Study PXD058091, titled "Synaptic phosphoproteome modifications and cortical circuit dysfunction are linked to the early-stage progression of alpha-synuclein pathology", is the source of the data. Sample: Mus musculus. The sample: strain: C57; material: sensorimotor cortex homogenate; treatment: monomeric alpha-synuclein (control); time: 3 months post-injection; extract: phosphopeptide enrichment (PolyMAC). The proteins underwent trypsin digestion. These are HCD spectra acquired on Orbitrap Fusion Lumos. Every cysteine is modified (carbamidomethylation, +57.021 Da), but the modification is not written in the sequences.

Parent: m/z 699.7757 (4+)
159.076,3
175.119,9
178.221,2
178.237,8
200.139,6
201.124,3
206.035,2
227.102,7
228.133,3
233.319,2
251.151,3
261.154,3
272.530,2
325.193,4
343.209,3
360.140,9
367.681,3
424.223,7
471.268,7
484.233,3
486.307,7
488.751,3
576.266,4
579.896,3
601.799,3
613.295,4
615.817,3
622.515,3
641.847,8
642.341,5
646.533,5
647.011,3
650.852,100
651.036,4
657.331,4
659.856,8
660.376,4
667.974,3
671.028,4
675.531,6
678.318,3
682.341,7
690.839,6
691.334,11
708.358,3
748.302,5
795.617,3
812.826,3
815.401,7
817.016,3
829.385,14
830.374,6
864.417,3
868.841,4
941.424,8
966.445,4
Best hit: LHRIET(ph)DEES(ph)CDNAHGDADQPAR [0.99]
Modifications: phosphorylation on T6 and phosphorylation on S10
Molecular formula: C104H164N36O49P2S
Matched intensity: 19%
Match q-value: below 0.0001
Protein match: Remodeling and spacing factor 1 (Rsf1, E9PWW9)
Residues: 1303-1325
Organism: Mus musculus
Precursor neutral mass: 2795.074 Da
What each peak is: 175.119 -> y(1), 343.209 -> y(3), 471.268 -> y(4), 657.331 -> y(6), 829.385 -> y(8), 966.445 -> y(9), 576.266 -> y(11)^2+, 251.151 -> b(2), 325.193 -> b(5)^2+, 748.302 -> y(14)-H3PO4^2+, 812.826 -> y(15)-H3PO4^2+, 424.223 -> b(7)-H3PO4^2+, 488.751 -> b(8)-H3PO4^2+